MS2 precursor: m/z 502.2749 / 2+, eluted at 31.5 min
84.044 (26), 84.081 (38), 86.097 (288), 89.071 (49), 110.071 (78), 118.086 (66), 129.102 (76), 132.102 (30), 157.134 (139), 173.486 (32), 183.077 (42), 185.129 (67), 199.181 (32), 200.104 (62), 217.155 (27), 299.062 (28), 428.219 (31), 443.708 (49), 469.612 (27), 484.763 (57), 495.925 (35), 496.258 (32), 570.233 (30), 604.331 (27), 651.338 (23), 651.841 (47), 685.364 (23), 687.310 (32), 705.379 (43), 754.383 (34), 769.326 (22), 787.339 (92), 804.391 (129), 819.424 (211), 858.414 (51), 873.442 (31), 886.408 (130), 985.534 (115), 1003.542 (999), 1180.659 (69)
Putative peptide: ALNTTENKL [0.99]
PTMs: none
Error: +0.7 ppm
Intensity explained: 56%
Assigned peaks: [(1003.542, "prec+"), (86.097, "imm L/I"), (819.424, "y7+"), (157.134, "a2+"), (185.129, "b2+"), (705.379, "y6+"), (84.081, "imm K-NH3"), (428.219, "b8-NH3++"), (132.102, "y1+"), (604.331, "y5+"), (84.044, "imm E-H2O")]

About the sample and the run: The biological source of the sample is Homo sapiens. Sample details: run type: fraction series; strain: SK-N-MC expressing HLA-A*02:01; material: cells; health: Ewing sarcoma; treatment: untreated; extract: HLA class I peptides (bb7.2 immunoprecipitation); fraction: 2. There was no protease digestion in this experiment. Instrument used: Orbitrap Fusion.